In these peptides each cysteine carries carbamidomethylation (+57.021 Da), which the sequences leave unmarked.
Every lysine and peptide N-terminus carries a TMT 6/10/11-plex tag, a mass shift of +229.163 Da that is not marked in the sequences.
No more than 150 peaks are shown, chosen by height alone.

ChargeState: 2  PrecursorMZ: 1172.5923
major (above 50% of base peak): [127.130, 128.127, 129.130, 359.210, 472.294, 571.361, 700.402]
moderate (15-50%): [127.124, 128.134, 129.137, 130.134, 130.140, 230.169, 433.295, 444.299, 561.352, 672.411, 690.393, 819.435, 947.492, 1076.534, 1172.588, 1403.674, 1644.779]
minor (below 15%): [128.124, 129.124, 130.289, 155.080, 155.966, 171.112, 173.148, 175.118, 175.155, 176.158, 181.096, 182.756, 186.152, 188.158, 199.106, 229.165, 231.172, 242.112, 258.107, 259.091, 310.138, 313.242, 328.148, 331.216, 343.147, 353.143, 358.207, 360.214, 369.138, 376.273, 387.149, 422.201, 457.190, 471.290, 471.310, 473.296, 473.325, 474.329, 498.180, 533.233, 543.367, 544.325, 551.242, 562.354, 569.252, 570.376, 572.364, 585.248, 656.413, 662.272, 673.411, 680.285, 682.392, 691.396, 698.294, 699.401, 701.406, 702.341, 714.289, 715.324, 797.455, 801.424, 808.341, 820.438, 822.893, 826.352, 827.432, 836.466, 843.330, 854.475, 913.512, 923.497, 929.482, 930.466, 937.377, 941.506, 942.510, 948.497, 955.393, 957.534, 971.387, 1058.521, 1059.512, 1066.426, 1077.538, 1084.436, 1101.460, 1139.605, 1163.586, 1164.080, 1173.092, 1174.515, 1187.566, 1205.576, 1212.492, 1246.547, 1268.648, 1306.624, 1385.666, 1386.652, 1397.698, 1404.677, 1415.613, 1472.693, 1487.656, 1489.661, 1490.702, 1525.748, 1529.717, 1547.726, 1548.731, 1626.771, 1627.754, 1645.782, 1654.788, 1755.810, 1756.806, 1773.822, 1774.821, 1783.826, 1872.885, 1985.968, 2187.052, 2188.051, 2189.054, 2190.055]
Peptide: ELVEPGSPTEEQEEQGK (99%)
Mods: only the fixed ones
Calculated mass: 2343.1847 Da
Precursor mass error: -6.3 ppm
Intensity explained: 92%
Backbone bonds with an ion: 16 of 16
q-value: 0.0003
Identified fragments:
129.130  tag reporter
700.402  b4
472.294  b2
571.361  b3
127.130  tag reporter
359.210  b1
128.127  tag reporter
1644.779  y13
230.169  whole tag
1172.588  parent(2+)
130.134  tag reporter
128.134  tag reporter
129.137  tag reporter
1403.674  y10
127.124  tag reporter
433.295  y2
130.140  tag reporter
561.352  y3
672.411  a4
690.393  y4
444.299  a2
947.492  y6
1076.534  y7
819.435  y5
543.367  a3
331.216  a1
941.506  b7
376.273  y1
1645.782  y13 iso1
854.475  b6
913.512  a7
1173.092  parent(2+) iso1
1490.702  y11
1547.726  y12
1626.771  y13-H2O
1163.586  parent-H2O(2+)
1205.576  y8
1755.810  y14-H2O
701.406  b4 iso1
544.325  y3-NH3
1773.822  y14
822.893  y13(2+)
930.466  y6-NH3
1627.754  y13-NH3
923.497  b7-H2O
797.455  b5
1404.677  y10 iso1
1164.080  parent-H2O(2+) iso1
572.364  b3 iso1
1058.521  y7-H2O
457.190  internal PTEE
1306.624  y9
702.341  y10(2+)
473.296  b2 iso1
1385.666  y10-H2O
1268.648  b10
929.482  y6-H2O
801.424  y5-H2O
1397.698  b11
569.252  internal PGSPTE
242.112  internal PGS
1872.885  y15
714.289  internal PTEEQE
1386.652  y10-NH3
585.248  internal PTEEQ
1187.566  y8-H2O
328.148  internal PTE
1654.788  b13
199.106  internal PT
1985.968  y16
310.138  internal PTE-H2O
1525.748  b12
1756.806  y14-H2O iso1
1783.826  b14
369.138  internal EEQ-H2O
387.149  internal EEQ
1472.693  y11-H2O
360.214  b1 iso1
171.112  internal PT-CO
1529.717  y12-H2O
942.510  b7 iso1
258.107  internal EQ
1774.821  y14 iso1
948.497  y6 iso1
1139.605  b9
1059.512  y7-NH3
682.392  b4-H2O
820.438  y5 iso1
673.411  a4 iso1
1548.731  y12 iso1
155.080  internal PG
128.124  tag reporter
562.354  y3 iso1
181.096  internal PT-H2O
231.172  whole tag iso1
259.091  internal EE
836.466  b6-H2O
691.396  y4 iso1
1077.538  y7 iso1

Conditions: The proteins were cleaved with trypsin. The method of fragmentation was HCD.